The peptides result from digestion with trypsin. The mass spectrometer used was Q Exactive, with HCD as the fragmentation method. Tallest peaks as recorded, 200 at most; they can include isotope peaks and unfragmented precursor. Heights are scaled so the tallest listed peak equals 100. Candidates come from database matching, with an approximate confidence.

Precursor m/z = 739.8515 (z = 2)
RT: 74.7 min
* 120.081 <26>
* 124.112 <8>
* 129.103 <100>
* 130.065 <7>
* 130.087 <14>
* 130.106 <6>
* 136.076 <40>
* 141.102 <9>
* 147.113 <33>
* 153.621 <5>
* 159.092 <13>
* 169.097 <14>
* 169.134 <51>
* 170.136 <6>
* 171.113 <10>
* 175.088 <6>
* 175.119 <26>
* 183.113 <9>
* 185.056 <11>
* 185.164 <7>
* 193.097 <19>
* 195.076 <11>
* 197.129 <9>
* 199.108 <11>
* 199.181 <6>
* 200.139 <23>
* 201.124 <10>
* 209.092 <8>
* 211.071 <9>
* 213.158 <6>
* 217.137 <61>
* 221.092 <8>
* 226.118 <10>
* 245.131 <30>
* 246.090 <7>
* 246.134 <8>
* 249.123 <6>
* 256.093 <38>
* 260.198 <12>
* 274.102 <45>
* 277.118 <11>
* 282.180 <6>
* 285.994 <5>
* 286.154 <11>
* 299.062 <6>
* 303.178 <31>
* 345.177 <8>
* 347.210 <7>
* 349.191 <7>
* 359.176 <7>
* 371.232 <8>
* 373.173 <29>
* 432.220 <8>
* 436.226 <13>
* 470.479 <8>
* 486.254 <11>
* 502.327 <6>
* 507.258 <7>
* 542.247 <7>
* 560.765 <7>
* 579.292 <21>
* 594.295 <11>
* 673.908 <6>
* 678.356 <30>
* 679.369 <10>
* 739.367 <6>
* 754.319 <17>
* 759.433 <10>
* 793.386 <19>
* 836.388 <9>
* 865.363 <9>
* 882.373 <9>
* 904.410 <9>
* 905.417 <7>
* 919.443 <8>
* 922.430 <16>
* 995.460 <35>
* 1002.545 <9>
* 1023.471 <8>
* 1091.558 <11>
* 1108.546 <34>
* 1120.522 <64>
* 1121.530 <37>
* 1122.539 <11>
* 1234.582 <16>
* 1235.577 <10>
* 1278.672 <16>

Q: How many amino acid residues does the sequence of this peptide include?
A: Its length is 12 residues.

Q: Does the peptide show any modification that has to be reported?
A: No, none.

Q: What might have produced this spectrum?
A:
1. IMNPTEDVFEQR 99%

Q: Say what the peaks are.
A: 120.081 immonium F, 175.119 y_1, 217.137 a_2, 245.131 b_2, 246.134 b_2 iso1, 286.154 y_2-NH3, 303.178 y_2, 359.176 b_3, 432.220 y_3, 542.247 internal PTEDV, 560.765 y_9 2+, 579.292 y_4, 678.356 y_5, 793.386 y_6, 904.410 y_7-H2O, 905.417 y_7-H2O iso1, 922.430 y_7, 1023.471 y_8, 1120.522 y_9, 1121.530 y_9 iso1, 1122.539 y_9 iso2, 1234.582 y_10, 1235.577 y_10 iso1

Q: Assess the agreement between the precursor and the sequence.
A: The computed m/z is 739.8508; the error is therefore +0.9 ppm.